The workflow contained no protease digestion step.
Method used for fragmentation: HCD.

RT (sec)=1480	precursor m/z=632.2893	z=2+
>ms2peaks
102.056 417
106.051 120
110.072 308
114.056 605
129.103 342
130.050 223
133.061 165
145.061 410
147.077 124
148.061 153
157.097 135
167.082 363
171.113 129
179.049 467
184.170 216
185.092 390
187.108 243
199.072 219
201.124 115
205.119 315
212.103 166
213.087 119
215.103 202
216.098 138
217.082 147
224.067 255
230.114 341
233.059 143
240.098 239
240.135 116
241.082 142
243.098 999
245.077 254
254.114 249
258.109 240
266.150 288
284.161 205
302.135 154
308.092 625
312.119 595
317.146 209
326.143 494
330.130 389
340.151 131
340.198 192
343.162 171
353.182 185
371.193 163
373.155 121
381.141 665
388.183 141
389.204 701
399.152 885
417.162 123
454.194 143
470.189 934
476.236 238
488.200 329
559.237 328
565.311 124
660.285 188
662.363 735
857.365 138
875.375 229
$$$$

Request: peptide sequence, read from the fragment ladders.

For precursor m/z 632.2893 and charge 2+: neutral mass 1262.564 Da.

y series, read from the C-terminus, beginning at water plus a proton (19.018):
y1 106.051: +87.033 = S
y2 205.119: +99.068 = V
y4 389.204: +184.085 = a gap that fits P + S (order open)
y5 476.236: +87.032 = S
From the last y ion up to MH+: 787.34 = a gap, left open

b ladder (N-terminus first), start = proton (1.007):
b1 114.056: +113.049 = A with the terminal +42.01
b2 243.098: +129.042 = E
b3 330.130: +87.032 = S
b4 417.162: +87.032 = S
b5 488.200: +71.038 = A
b6 559.237: +71.037 = A
b7 660.285: +101.048 = T
b9 875.375: +215.090 = a gap that fits N + T, or Q + S (order open)

The complement of y 476.236 lies 128.06 from b 660.285: Q

So far the sequence reads [+42.0106]-AESSAATQS[gap 184.085]VS, with masses in place of the unread parts.

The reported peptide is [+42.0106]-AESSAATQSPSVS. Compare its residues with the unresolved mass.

PS accounts for the 184.085 gap (calc. 184.085).
Total: 1262.563 Da calculated, 1262.564 Da from the precursor.

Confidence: very strong
Annotated peaks: 243.098 -> b2 | 470.189 -> b5-H2O | 399.152 -> b4-H2O | 389.204 -> y4 | 114.056 -> b1 | 312.119 -> b3-H2O | 102.056 -> imm(E) | 185.092 -> int. SP | 330.130 -> b3 | 167.082 -> int. SP-H2O | 230.114 -> int. TQ | 488.200 -> b5 | 559.237 -> b6 | 205.119 -> y2 | 266.150 -> int. PSV-H2O | 187.108 -> y2-H2O | 476.236 -> y5 | 875.375 -> b9 | 199.072 -> int. ES-H2O | 317.146 -> int. TQS | 284.161 -> int. PSV | 215.103 -> a2 | 660.285 -> b7 | 212.103 -> int. TQ-H2O | 371.193 -> y4-H2O | 302.135 -> a3 | 217.082 -> int. ES | 388.183 -> int. ATQS | 857.365 -> b9-H2O | 216.098 -> int. QS | 157.097 -> int. SP-CO | 417.162 -> b4 | 106.051 -> y1